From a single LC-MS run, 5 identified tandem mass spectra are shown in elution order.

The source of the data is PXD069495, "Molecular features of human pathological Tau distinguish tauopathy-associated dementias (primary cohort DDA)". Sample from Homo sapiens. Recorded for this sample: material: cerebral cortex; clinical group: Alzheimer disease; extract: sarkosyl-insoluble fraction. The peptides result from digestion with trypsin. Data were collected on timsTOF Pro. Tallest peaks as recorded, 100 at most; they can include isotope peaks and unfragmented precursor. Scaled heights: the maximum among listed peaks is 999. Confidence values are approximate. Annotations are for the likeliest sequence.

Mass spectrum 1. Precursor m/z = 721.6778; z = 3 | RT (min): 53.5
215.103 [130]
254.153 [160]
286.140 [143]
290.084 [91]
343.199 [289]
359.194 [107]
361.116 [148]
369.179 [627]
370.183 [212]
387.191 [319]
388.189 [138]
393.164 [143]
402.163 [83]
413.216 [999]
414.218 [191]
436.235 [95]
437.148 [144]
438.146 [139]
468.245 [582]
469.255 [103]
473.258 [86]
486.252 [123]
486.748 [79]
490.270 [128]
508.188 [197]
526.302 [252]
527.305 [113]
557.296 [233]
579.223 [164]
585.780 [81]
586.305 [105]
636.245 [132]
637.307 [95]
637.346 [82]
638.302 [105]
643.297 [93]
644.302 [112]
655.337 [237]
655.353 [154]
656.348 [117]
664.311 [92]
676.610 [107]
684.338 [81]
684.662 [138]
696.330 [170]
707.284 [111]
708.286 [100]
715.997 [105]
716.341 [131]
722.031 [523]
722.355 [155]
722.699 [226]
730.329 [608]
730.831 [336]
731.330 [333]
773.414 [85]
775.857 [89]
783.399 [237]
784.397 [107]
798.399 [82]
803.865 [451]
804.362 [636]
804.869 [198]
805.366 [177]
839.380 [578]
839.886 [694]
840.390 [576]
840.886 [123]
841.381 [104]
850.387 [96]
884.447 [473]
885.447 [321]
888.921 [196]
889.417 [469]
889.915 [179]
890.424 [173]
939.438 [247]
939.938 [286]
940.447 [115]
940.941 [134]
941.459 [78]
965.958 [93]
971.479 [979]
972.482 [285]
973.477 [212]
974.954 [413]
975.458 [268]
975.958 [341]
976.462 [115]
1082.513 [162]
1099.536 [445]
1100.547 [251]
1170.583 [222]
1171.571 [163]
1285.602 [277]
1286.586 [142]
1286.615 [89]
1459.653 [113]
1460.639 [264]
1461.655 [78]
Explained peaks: y3 +HEK (413.216) | y4 +I (526.302) | y5 +E (655.337) | y6 +Q (783.399) | y7 +T (884.447) | y8 +S (971.479) | y9 +Q (1099.536) | y10 +A (1170.583) | y10^2+ (585.780) | y11 +D (1285.602) | y11^2+ (643.297) | y12 +C[Propionamide] (1459.653) | y12^2+ (730.329) | y13^2+ +F (803.865) | y14^2+ +A (839.380) | y15^2+ +V (888.921) | y16^2+ +T (939.438) | y17^2+ +A (974.954) | b2 +DV (215.103) | b3 +A (286.140) | b4 +T (387.191) | b5 +V (486.252) | b6 +A (557.296) | y5-NH3 (638.302) | y9-NH3 (1082.513) | y17-H2O^2+ (965.958) | b4-H2O (369.179) | b5-H2O (468.245) | a4 (359.194) | ATVA internal (343.199) | C[Propionamide]DA internal (361.116) | DAQS internal (402.163) | FC[Propionamide]D internal (437.148) | AFC[Propionamide]D internal (508.188) | b4-H2O iso1 (370.183) | y3 iso1 (414.218) | y4 iso1 (527.305) | y12^2+ iso1 (730.831) | y12^2+ iso2 (731.330) | y6 iso1 (784.397) | y13^2+ iso1 (804.362) | y13^2+ iso2 (804.869) | y13^2+ iso3 (805.366) | y14^2+ iso1 (839.886) | y14^2+ iso2 (840.390) | y14^2+ iso3 (840.886) | y7 iso1 (885.447) | y16^2+ iso1 (939.938) | y16^2+ iso2 (940.447) | y16^2+ iso3 (940.941) | y8 iso1 (972.482) | y17^2+ iso1 (975.458) | y17^2+ iso2 (975.958) | y17^2+ iso3 (976.462) | y9 iso1 (1100.547) | y11 iso1 (1286.615)
Top candidate: DVATVAFC[Propionamide]DAQSTQEIHEK
Match probability: 99%
Formula: C91H143N25O34S; Monoisotopic mass: 2161.9950 Da; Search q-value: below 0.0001; Protein match: C-terminal-binding protein 1 (CTBP1, Q13363)

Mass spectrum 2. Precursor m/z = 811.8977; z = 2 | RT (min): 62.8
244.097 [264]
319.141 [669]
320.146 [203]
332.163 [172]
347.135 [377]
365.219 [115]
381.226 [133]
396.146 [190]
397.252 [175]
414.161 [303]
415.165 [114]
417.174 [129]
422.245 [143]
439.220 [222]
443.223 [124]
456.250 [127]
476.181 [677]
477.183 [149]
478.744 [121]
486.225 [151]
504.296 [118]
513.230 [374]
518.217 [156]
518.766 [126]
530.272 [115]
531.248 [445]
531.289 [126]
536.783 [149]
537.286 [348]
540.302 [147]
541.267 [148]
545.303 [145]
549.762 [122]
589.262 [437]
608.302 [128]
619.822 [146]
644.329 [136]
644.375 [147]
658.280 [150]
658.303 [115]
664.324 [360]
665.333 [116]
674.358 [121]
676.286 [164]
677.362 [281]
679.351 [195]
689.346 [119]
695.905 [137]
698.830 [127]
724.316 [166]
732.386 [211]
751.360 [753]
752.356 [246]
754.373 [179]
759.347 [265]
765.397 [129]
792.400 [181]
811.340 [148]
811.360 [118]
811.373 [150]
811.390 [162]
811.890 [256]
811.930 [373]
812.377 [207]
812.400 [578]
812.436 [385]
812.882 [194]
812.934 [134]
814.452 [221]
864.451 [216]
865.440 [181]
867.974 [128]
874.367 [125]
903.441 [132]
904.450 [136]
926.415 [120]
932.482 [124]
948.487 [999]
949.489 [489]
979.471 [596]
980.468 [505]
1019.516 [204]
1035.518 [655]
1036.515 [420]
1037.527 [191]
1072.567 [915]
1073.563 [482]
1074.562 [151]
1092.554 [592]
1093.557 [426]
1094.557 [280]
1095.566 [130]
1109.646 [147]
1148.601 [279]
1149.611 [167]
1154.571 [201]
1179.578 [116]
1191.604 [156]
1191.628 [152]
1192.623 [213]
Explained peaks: y6 (664.324) | y7 +S (751.360) | y8 +L (864.451) | y9 +D (979.471) | y10 +L (1092.554) | y11 +V (1191.628) | b2 +NE (244.097) | b5 +STV (531.248) | b6 +L (644.329) | b7 +D (759.347) | y3-NH3 (332.163) | b4-H2O (414.161) | b5-H2O (513.230) | b4-H2O iso1 (415.165) | y6 iso1 (665.333) | y9 iso1 (980.468) | y10 iso1 (1093.557) | y10 iso2 (1094.557) | y10 iso3 (1095.566) | y11 iso1 (1192.623)
Top candidate: NESTVLDLSSIDSSR
Match probability: 99%
Formula: C65H111N19O29; Monoisotopic mass: 1621.7795 Da; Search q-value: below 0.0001; Protein match: BTB/POZ domain-containing protein 8 (BTBD8, Q5XKL5)

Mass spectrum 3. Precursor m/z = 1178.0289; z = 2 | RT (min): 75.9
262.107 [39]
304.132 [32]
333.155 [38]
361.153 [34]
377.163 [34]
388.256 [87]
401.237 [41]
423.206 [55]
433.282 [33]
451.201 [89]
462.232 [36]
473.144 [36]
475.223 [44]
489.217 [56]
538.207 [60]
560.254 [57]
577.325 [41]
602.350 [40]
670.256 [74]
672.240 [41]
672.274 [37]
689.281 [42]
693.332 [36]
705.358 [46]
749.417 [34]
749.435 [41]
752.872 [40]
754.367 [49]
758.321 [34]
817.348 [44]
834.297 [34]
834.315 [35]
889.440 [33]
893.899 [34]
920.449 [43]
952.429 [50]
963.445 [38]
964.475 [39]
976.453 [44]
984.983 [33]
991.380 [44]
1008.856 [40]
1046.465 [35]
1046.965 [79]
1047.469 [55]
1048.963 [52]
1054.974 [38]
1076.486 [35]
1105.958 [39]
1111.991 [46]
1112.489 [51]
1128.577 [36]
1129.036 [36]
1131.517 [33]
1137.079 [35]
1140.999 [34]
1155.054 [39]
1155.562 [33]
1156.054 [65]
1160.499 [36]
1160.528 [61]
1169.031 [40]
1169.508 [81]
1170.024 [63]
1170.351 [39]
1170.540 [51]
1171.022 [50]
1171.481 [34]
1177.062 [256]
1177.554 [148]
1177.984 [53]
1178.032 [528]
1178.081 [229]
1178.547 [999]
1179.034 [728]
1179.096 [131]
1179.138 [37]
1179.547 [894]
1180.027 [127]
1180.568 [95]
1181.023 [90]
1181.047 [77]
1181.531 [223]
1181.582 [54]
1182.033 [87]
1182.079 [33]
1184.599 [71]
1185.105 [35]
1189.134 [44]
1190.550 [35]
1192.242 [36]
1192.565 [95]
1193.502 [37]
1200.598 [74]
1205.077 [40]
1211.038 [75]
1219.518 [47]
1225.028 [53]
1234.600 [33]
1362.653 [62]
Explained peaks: y3 +LQK (388.256) | y5 +DV (602.350) | y6 +F (749.417) | b3 +NM[Oxidation]V (361.153) | b4 +Q (489.217) | b5 +A (560.254) | b6 +E (689.281) | b7 +Q (817.348) | y19-H2O^2+ (1111.991) | b6-NH3 (672.274) | a3 (333.155) | prec-H2O^2+ (1169.031) | prec-NH3^2+ (1169.508) | prec^2+ (1178.032) | y19-H2O^2+ iso1 (1112.489)
Top candidate: NM[Oxidation]VQAEQENDTSGWFDVLQK
Match probability: 90%
Formula: C100H151N27O37S; Monoisotopic mass: 2354.0485 Da; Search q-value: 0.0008; Protein match: Huntingtin (HTT, P42858)

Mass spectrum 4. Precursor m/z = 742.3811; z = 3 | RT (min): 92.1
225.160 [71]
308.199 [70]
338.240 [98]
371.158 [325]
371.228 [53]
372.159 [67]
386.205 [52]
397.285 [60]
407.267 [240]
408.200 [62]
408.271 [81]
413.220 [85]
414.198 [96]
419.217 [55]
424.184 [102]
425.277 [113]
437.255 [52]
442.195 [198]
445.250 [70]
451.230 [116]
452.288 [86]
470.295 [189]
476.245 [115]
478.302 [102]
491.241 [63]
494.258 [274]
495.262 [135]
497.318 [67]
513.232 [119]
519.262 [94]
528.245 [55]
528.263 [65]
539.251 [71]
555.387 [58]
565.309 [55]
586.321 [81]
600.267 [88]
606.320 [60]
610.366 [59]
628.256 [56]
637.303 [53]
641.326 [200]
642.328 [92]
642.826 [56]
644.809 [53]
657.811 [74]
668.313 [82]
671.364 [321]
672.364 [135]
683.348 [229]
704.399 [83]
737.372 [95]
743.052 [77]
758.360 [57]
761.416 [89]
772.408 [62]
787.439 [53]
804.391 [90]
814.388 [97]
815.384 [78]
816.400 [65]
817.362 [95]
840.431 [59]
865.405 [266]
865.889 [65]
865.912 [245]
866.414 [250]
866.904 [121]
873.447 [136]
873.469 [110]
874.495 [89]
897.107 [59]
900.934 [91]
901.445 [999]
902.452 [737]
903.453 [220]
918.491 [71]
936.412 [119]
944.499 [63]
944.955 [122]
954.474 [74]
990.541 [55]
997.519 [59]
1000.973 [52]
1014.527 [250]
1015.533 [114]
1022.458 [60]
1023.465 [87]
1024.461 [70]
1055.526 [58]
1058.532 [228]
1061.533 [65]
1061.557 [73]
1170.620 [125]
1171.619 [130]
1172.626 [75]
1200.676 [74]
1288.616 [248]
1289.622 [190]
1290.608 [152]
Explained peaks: y3 +YVR (437.255) | y5 +PH (671.364) | y6 +T (772.408) | y7 +T (873.447) | y8 +A (944.499) | y9 +N (1058.532) | y10 +L (1171.619) | y10^2+ (586.321) | y5 iso1 (672.364) | y10 iso1 (1172.626)
Top candidate: SSLYLLM[Oxidation]ETLNATTPHYVR
Match probability: 90%
Formula: C99H157N25O31S; Monoisotopic mass: 2224.1198 Da; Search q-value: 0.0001; Protein match: Unconventional myosin-Vc (MYO5C, Q9NQX4)
Another precursor seems to contribute: SIIGVIPYFPYSK/2 at m/z 742.42, with b4 (371.228) | b5 (470.295) | y4 (494.258) | y5 (641.326) | y6 (804.391) | y7 (901.445) | y8 (1014.527) | y10 (1170.620)

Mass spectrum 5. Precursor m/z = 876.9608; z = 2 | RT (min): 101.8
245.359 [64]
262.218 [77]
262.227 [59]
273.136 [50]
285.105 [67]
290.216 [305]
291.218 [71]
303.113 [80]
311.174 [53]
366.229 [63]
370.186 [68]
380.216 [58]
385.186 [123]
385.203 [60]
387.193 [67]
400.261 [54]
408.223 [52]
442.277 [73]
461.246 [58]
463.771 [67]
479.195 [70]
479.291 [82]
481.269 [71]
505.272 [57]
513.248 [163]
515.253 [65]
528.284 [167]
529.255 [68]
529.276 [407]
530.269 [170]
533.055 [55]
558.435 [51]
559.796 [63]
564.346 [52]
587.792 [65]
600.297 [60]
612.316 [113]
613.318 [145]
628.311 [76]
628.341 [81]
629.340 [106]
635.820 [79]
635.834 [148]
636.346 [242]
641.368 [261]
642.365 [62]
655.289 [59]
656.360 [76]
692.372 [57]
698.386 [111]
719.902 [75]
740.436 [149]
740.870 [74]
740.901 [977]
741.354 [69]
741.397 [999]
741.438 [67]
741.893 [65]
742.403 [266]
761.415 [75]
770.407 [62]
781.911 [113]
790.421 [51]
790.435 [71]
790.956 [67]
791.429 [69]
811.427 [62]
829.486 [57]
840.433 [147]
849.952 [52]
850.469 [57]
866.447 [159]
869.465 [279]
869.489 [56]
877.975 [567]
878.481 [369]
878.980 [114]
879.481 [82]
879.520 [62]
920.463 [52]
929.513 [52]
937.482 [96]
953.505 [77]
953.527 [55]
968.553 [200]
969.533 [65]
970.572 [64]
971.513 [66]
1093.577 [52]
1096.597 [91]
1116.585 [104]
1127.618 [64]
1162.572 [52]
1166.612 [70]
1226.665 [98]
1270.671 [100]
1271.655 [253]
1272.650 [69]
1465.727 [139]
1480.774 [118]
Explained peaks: y4 (528.284) | y5 +L (641.368) | y6 +V (740.436) | y7 +E (869.465) | y8 +V (968.553) | y9 +Q (1096.597) | y10 +C[Propionamide] (1270.671) | y10^2+ (635.834) | y11^2+ +L (692.372) | y12 +P (1480.774) | y12^2+ (740.901) | y13^2+ +V (790.435) | b3 +[Acetyl]-MVP (370.186) | y13-NH3^2+ (781.911) | b7-H2O (866.447) | EVLY internal (505.272) | PLC[Propionamide]Q internal (513.248) | PLC[Propionamide]QV internal (612.316) | y12^2+ iso1 (741.397) | y12^2+ iso2 (741.893)
Top candidate: [Acetyl]-MVPLC[Propionamide]QVEVLYFAK
Match probability: 99%
Formula: C82H129N17O21S2; Monoisotopic mass: 1751.8990 Da; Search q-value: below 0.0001; Protein match: Molybdopterin synthase sulfur carrier subunit (MOCS2, O96033)